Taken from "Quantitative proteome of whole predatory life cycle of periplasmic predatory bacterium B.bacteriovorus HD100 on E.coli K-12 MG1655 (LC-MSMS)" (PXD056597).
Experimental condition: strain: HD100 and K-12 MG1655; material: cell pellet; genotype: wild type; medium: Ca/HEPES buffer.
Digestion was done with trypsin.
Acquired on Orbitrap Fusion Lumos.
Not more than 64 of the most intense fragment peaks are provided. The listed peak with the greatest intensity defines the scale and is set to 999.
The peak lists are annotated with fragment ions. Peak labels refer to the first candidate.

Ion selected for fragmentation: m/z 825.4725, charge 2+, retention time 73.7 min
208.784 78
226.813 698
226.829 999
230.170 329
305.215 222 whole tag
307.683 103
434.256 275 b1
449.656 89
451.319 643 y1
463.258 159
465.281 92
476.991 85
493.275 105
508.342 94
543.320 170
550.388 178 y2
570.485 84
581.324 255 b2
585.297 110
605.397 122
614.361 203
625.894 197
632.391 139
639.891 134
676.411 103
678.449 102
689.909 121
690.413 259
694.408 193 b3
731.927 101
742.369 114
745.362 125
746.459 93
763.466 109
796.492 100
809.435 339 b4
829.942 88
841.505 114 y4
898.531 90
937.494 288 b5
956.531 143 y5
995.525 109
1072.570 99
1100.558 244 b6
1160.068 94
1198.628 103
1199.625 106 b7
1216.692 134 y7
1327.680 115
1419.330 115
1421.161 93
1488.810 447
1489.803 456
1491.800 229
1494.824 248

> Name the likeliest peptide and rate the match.
(tmtpro)-EFLDQYVK(tmtpro), 99%

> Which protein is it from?
ABC-type daunorubicin resistance ATP-binding protein (drrA, Q6MHF8), residues 198 to 205.

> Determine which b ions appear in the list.
b1, b2, b3, b4, b5, b6 and b7.

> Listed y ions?
y1, y2, y4, y5 and y7.

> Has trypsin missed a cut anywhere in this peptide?
It has none.